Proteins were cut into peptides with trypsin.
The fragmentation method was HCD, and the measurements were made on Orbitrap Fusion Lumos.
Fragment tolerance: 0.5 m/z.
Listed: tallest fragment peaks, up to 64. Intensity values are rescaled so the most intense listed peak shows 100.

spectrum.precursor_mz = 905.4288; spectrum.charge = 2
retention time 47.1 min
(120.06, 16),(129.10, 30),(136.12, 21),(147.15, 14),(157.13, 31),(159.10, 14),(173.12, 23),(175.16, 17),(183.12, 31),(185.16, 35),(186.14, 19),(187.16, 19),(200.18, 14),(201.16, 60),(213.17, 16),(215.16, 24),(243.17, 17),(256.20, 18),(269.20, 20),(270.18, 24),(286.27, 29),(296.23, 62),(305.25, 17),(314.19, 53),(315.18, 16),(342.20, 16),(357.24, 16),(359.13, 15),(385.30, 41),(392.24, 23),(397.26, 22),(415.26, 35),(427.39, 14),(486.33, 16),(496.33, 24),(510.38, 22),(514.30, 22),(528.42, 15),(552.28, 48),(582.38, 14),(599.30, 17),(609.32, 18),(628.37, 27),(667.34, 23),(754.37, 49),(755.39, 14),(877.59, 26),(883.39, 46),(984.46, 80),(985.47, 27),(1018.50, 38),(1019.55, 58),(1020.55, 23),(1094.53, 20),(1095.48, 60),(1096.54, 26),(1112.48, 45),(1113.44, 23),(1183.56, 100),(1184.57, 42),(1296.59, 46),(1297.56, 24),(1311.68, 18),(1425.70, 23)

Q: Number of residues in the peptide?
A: 17 residues in total.

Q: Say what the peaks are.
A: y1+ at 147.15; y3+ at 305.25; y4+ at 392.24; y5+ at 552.28; y6+ at 667.34; y7+ at 754.37; y8+ at 883.39; y9+ at 984.46; y10+ at 1112.48; y11+ at 1183.56; y12+ at 1296.59; y13+ at 1425.70; b2+ at 201.16; b3+ at 314.19; b4+ at 385.30; b5+ at 514.30; y1-H2O+ at 129.10; y2-H2O+ at 200.18; y10-H2O+ at 1094.53; y10-NH3+ at 1095.48; b2-H2O+ at 183.12; b3-H2O+ at 296.23; b5-H2O+ at 496.33; b6-H2O+ at 609.32; a2+ at 173.12; a3+ at 286.27; a4+ at 357.24; a5+ at 486.33; y7+ 13C at 755.39; y9+ 13C at 985.47; y10-NH3+ 13C at 1096.54; y10+ 13C at 1113.44; y11+ 13C at 1184.57; y12+ 13C at 1297.56

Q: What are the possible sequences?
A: VTLAELAQTESDC(+57.02)SSAK (0.99)

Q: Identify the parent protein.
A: Peptidyl-prolyl cis-trans isomerase (A0A913Y6X7), residues 85 to 101.

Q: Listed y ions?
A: y1, y3, y4, y5, y6, y7, y8, y9, y10, y11, y12 and y13.